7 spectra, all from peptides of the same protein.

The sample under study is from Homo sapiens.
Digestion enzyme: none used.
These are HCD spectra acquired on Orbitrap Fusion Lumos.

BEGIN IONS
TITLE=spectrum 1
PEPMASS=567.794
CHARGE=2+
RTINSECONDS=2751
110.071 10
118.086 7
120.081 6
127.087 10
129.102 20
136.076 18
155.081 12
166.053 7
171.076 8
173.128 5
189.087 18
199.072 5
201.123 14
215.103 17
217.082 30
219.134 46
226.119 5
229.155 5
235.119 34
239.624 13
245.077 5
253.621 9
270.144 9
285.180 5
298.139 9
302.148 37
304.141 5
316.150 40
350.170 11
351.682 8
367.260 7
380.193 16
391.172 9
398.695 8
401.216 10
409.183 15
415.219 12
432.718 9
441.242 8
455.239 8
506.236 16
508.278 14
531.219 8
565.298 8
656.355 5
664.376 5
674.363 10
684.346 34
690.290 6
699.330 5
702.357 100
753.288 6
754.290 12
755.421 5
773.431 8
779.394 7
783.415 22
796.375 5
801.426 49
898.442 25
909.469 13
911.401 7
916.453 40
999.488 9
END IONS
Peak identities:
- y1, 118.086
- y2, 219.134
- b2, 235.119
- b4, 409.183
- b5, 506.236
- b5^2, 253.621
- b6^2, 302.148
- b7, 702.357
- b7^2, 351.682
- b8, 801.426
- b8^2, 401.216
- b9, 916.453
- y2-18, 201.123
- y3-18, 316.150
- y4-18, 415.219
- b3-18, 304.141
- b4-18, 391.172
- b7-18, 684.346
- b8-18, 783.415
- b9-18, 898.442
- b10-18, 999.488
- a7, 674.363
- a8, 773.431
- int. DT-28, 189.087
- int. DT-18, 199.072
- int. VD, 215.103
- int. DT, 217.082
- int. PPVVD, 508.278
- int. PSSPPV, 565.298
- Imm-H, 110.071
First choice: HPSSPPVVDTV - 0.99

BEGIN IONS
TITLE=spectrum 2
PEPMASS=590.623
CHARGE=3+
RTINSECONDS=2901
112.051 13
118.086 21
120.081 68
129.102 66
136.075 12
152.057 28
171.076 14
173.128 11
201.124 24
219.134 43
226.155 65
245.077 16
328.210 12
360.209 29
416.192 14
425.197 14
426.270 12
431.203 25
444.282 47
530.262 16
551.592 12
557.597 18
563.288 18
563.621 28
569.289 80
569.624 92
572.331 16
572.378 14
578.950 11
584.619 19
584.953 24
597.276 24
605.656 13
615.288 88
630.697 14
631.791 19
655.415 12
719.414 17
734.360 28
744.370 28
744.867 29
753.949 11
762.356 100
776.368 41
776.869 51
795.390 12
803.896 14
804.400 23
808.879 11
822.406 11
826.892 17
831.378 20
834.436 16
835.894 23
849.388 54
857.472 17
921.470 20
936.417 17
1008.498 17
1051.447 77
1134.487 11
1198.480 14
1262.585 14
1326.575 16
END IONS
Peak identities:
- y1, 118.086
- y2, 219.134
- y4, 444.282
- y5, 572.378
- y6, 719.414
- y6^2, 360.209
- y7, 834.436
- y8, 921.470
- y9, 1008.498
- b3, 431.203
- b5, 615.288
- b6, 762.356
- b7, 849.388
- b7^2, 425.197
- b8, 936.417
- b9, 1051.447
- b10, 1198.480
- b11, 1326.575
- b13^2, 776.368
- b14^2, 826.892
- y2-18, 201.124
- y4-18, 426.270
- y6-64, 655.415
- y6-64^2, 328.210
- y8-64, 857.472
- y10-18^2, 569.289
- b5-18, 597.276
- b7-18, 831.378
- b7-18^2, 416.192
- b10-64, 1134.487
- b11-64, 1262.585
- a6, 734.360
- precursor-18^3, 584.619
- precursor-17^3, 584.953
- int. KP, 226.155
- Imm-F, 120.081
- Imm-Y, 136.075
- b13^2+i, 776.869
First choice: (-17.03)-QYRPSFSSDM(+15.99)KPKTV - 0.99

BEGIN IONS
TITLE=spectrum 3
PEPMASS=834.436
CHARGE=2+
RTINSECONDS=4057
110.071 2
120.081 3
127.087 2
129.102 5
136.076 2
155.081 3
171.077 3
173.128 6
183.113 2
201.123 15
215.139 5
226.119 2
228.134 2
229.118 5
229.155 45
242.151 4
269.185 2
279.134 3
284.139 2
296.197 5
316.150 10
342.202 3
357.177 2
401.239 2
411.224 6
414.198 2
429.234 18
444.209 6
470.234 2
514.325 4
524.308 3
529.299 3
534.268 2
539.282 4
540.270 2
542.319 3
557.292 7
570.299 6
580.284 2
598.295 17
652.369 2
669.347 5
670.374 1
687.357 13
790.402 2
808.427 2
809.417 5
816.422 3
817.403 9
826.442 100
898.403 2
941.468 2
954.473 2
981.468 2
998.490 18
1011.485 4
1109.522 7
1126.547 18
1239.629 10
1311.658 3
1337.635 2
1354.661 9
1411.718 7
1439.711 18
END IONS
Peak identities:
- y2, 229.155
- y7, 826.442
- y8, 941.468
- y9, 998.490
- y10, 1126.547
- y11, 1239.629
- y12, 1354.661
- b2, 201.123
- b4, 429.234
- b5, 542.319
- b6, 670.374
- b12, 1311.658
- b13, 1439.711
- y7-18, 808.427
- y7-17, 809.417
- y9-17, 981.468
- y10-17, 1109.522
- y12-17, 1337.635
- b2-18, 183.113
- b3-18, 296.197
- b4-18, 411.224
- b5-18, 524.308
- b6-18, 652.369
- a2, 173.128
- a4, 401.239
- a5, 514.325
- a13, 1411.718
- int. QP, 226.119
- int. LD, 229.118
- int. LQ, 242.151
- int. SLD, 316.150
- int. LDL, 342.202
- int. DLQ, 357.177
- int. DLQG, 414.198
- int. PRES, 470.234
- int. PRESQ, 598.295
First choice: LSLDLQGDPRESQPL - 0.99

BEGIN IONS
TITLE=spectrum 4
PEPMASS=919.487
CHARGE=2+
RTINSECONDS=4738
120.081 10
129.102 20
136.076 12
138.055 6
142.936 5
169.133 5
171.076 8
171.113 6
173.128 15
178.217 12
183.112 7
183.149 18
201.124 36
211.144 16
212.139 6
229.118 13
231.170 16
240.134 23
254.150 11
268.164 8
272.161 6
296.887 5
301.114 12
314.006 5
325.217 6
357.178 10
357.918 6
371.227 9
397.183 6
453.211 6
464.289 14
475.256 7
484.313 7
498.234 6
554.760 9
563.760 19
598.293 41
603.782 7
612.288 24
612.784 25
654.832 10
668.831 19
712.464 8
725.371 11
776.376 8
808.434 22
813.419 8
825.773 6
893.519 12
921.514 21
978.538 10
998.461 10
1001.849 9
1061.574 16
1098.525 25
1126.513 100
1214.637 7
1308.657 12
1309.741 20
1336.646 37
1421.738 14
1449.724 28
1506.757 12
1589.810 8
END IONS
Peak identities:
- y2, 231.170
- y7, 712.464
- y12, 1309.741
- b2, 229.118
- b3, 357.178
- b9, 998.461
- b10, 1126.513
- b10^2, 563.760
- b11^2, 612.288
- b12, 1336.646
- b12^2, 668.831
- b13, 1449.724
- b13^2, 725.371
- b14, 1506.757
- y4-18, 371.227
- y5-18, 484.313
- b10-18^2, 554.760
- b15-18, 1589.810
- a2, 201.124
- a10, 1098.525
- a12, 1308.657
- a13, 1421.738
- int. LG, 171.113
- int. PL-28, 183.149
- int. PL, 211.144
- int. LGT-18, 254.150
- int. LGT, 272.161
- int. QGD, 301.114
- int. DPRE, 498.234
- int. PRESQ, 598.293
First choice: DLQGDPRESQPLLGTVI - 0.99

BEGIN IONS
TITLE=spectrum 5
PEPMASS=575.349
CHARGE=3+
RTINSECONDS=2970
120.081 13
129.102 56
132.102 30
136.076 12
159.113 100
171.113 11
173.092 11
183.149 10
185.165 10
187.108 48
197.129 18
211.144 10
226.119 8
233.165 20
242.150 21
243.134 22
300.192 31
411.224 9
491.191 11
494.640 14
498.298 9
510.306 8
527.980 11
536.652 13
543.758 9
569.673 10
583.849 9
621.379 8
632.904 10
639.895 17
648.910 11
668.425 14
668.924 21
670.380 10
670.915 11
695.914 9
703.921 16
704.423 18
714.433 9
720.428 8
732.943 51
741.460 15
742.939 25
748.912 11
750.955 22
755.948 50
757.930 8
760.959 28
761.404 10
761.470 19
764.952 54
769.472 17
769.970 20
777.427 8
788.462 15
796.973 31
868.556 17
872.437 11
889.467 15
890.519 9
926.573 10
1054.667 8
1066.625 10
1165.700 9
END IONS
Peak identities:
- y1, 132.102
- y6, 670.380
- y14^2, 769.472
- b2, 187.108
- b3, 300.192
- b9, 926.573
- b10, 1054.667
- b12^2, 632.904
- b13^2, 668.425
- b14^2, 732.943
- b15^2, 796.973
- y2-18, 242.150
- y2-17, 243.134
- y13-18^2, 703.921
- y13-17^2, 704.423
- y14-17^2, 760.959
- b15-17^2, 788.462
- a2, 159.113
- precursor-17^3, 569.673
- int. PL-28, 183.149
- int. PL, 211.144
- int. PLAE, 411.224
- b13^2+i, 668.924
- y14^2+i, 769.970
First choice: SVLVKKGDVKPLAEQI - 0.99

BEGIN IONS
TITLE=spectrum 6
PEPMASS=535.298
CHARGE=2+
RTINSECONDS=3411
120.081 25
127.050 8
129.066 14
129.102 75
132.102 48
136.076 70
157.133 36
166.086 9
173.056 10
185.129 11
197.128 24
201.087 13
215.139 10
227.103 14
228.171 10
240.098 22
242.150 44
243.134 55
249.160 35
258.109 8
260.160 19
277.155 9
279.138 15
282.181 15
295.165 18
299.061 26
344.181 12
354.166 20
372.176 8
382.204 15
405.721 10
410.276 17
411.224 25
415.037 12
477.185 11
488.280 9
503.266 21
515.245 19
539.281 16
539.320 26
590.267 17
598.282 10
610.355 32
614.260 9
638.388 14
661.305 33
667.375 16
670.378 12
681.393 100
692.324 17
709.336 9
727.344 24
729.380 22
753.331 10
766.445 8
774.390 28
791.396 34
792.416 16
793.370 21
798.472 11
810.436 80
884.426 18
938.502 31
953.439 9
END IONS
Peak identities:
- y1, 132.102
- y2, 260.160
- y6, 670.378
- y7, 798.472
- b2, 173.056
- b6, 610.355
- b7, 681.393
- b8, 810.436
- b8^2, 405.721
- b9, 938.502
- y2-18, 242.150
- y2-17, 243.134
- y3-17, 372.176
- b4-18, 382.204
- int. PLA, 282.181
- int. KPLA, 410.276
- int. PLAE, 411.224
- int. PLAEQ, 539.281
First choice: GDVKPLAEQI - 0.99

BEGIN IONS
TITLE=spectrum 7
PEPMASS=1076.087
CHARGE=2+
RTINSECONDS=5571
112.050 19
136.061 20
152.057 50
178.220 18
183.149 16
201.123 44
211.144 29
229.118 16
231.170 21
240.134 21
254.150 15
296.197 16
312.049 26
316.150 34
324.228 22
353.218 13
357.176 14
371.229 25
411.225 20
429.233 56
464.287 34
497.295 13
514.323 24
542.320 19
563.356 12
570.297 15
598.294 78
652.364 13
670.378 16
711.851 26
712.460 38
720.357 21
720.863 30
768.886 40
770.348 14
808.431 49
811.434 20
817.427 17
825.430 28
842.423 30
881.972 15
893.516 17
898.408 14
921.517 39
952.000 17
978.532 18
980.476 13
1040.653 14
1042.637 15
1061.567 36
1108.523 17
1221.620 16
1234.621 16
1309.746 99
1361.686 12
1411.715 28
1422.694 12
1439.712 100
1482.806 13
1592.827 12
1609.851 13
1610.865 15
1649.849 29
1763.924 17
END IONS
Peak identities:
- y2, 231.170
- y7, 712.460
- y12, 1309.746
- y15, 1609.851
- b2, 201.123
- b4, 429.233
- b5, 542.320
- b6, 670.378
- b8, 842.423
- b13, 1439.712
- b13^2, 720.357
- b14^2, 768.886
- b15, 1649.849
- b15^2, 825.430
- b16^2, 881.972
- y4-18, 371.229
- y15-17, 1592.827
- b3-18, 296.197
- b4-18, 411.225
- b6-18, 652.364
- b13-17, 1422.694
- b13-17^2, 711.851
- b18-18^2, 952.000
- a5, 514.323
- a13, 1411.715
- int. PL-28, 183.149
- int. PL, 211.144
- int. LD, 229.118
- int. SLD, 316.150
- int. PLL, 324.228
- int. DLQ, 357.176
- int. PRESQ, 598.294
- b13^2+i, 720.863
- y15+i, 1610.865
First choice: LSLDLQGDPRESQPLLGTVI - 0.99

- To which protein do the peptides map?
  Liver carboxylesterase 1 (CES1, P23141).

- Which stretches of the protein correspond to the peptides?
  HPSSPPVVDTV (19-29), SVLVKKGDVKPLAEQI (253-268), GDVKPLAEQI (259-268), LSLDLQGDPRESQPL (304-318), LSLDLQGDPRESQPLLGTVI (304-323), DLQGDPRESQPLLGTVI (307-323), QYRPSFSSDMKPKTV (450-464).

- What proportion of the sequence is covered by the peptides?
  The coverage comes to 62 of 567 residues, or 11%.